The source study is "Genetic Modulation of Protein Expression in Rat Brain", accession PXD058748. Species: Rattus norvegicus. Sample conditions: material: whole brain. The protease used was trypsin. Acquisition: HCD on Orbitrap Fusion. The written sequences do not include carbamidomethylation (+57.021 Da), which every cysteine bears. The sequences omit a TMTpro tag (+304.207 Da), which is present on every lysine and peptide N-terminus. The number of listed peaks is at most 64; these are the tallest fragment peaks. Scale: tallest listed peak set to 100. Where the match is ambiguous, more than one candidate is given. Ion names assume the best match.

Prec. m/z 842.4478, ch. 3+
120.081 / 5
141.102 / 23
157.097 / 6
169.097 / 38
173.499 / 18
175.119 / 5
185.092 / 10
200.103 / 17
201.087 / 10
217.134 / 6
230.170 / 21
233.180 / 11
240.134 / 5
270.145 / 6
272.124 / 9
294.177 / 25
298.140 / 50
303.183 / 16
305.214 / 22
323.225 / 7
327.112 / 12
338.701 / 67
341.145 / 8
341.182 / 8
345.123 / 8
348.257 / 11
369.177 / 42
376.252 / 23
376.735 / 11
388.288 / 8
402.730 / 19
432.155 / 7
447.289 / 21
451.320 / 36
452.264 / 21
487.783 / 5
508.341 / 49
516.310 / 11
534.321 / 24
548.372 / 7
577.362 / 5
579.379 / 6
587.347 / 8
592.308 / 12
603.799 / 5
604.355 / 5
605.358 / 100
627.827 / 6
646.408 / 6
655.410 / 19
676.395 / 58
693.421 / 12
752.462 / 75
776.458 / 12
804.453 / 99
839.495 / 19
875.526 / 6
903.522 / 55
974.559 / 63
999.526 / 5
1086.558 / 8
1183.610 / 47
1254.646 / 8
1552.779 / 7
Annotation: 120.081 = immonium F, 141.102 = int AP-CO, 157.097 = int PS-CO, 169.097 = int AP, 185.092 = int PS, 200.103 = int AQ, 201.087 = int AE, 240.134 = int APA, 272.124 = int AEA, 298.140 = int PAE, 305.214 = whole tag, 327.112 = int PSC-H2O, 345.123 = int PSC, 348.257 = a1, 369.177 = int APAE, 376.252 = b1, 376.735 = y4++, 432.155 = int PSCS, 447.289 = b2, 451.320 = y1, 508.341 = y2, 516.310 = b3-H2O, 534.321 = b3, 577.362 = a4, 587.347 = b4-H2O, 592.308 = y8++, 605.358 = b4, 627.827 = y9++, 655.410 = y3, 676.395 = b5, 752.462 = y4, 776.458 = a6, 804.453 = b6, 839.495 = y5, 875.526 = a7, 903.522 = b7, 974.559 = b8, 999.526 = y6, 1086.558 = y7, 1183.610 = y8, 1254.646 = y9
Suggested sequence: AASAAQVAPAEAPSCSPFGK
Reliability: firm
Mods: only the fixed ones; Precursor mass error: -1.0 ppm; Observed mass: 2524.322 Da; Order taken from the database: P9-E11